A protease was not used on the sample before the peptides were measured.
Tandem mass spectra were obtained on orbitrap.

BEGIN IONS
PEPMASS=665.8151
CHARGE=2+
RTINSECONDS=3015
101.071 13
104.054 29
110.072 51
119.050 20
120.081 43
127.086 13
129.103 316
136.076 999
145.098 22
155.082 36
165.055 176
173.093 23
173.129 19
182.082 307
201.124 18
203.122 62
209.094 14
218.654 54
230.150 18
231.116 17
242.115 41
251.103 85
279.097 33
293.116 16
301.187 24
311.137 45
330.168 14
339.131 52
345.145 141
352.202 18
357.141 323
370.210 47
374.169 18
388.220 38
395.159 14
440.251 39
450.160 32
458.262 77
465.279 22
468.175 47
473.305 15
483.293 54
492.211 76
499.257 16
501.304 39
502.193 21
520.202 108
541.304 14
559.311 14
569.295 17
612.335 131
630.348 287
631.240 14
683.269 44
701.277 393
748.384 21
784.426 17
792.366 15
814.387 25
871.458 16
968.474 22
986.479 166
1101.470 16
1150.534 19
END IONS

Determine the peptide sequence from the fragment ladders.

With m/z 665.8151 and charge 2+, the precursor has a neutral mass of 1329.616 Da.

y series from the C-terminal end, starting value H2O + H+ (19.018):
y1 182.082: +163.064 = Y
y2 345.145: +163.063 = Y
y 701.277: +356.132 = an unresolved gap
Taking the last y ion from MH+ leaves 629.35 = an unresolved gap

b ladder as read from the N-terminus, with a proton (1.007) as the base:
b2 173.093: +172.086 = a gap, perhaps A + T
b3 301.187: +128.094 = K
b4 388.220: +87.033 = S
b5 501.304: +113.084 = L/I
b6 630.348: +129.044 = E
b8 784.426: +154.078 = a gap, perhaps G + P
b9 871.458: +87.032 = S
b10 986.479: +115.021 = D
End of the b ladder to MH+ - H2O: 326.13 = perhaps Y + Y

Together the steps give <gap 172.086>KSLE<gap 154.078>SDYY, with each open stretch written as its mass. L is written for L/I.

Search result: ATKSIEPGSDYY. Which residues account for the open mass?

The gap of 172.086 is AT, calculated 172.085.
The gap of 154.078 is PG, calculated 154.074.
Peptide mass: 1329.609 Da (calculated).

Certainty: confident
What each peak is: 182.082 y1; 345.145 y2; 701.277 y6; 173.093 b2; 301.187 b3; 388.220 b4; 501.304 b5; 630.348 b6; 784.426 b8; 871.458 b9; 986.479 b10; 683.269 y6-H2O; 155.082 b2-H2O; 370.210 b4-H2O; 483.293 b5-H2O; 612.335 b6-H2O; 968.474 b10-H2O; 145.098 a2; 173.129 internal-SI-CO; 201.124 internal-SI; 230.150 internal-TK; 242.115 internal-PGS; 251.103 internal-DY-CO; 279.097 internal-DY; 330.168 internal-SIE; 357.141 internal-PGSD; 458.262 internal-KSIE; 520.202 internal-PGSDY; 136.076 immonium Y